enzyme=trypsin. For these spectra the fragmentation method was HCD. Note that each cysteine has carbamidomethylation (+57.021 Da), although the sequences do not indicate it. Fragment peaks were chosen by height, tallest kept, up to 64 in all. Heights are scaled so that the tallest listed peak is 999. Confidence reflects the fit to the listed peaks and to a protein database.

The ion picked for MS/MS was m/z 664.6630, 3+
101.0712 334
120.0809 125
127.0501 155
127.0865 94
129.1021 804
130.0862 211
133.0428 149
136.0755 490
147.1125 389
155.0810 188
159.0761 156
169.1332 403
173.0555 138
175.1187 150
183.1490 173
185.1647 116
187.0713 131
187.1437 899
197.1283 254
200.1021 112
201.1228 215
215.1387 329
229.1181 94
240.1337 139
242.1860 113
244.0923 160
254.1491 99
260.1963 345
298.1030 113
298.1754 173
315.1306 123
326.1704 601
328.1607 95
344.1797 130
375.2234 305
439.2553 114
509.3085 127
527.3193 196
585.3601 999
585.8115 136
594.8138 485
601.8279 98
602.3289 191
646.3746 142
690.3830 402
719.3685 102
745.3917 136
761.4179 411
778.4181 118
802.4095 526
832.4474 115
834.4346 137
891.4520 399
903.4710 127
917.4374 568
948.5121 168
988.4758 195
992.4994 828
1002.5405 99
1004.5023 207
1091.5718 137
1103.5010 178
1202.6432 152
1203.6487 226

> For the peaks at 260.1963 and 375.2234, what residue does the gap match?
The spacing of 115.0271 matches aspartate (D), whose residue mass is 115.0269.

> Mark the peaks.
147.1125 → y1 +K
260.1963 → y2 +I
375.2234 → y3 +D
585.3601 → y5 +PI
745.3917 → y6 +C
802.4095 → y7 +G
917.4374 → y8 +D
988.4758 → y9 +A
1103.5010 → y10 +D
173.0555 → b2 +GD
527.3193 → b5 +LKL
690.3830 → b6 +Y
761.4179 → b7 +A
1004.5023 → b9 +QD
129.1021 → y1-H2O
130.0862 → y1-NH3
242.1860 → y2-H2O
509.3085 → b5-H2O
244.0923 → internal-ADG
315.1306 → internal-AQD
326.1704 → internal-PID
439.2553 → internal-PIDI
101.0712 → imm Q
133.0428 → imm C(cam)
136.0755 → imm Y

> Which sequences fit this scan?
GDLKLYAQDADGCPIDIK (confidence 0.99)

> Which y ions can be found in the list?
y1, y2, y3, y5, y6, y7, y8, y9 and y10.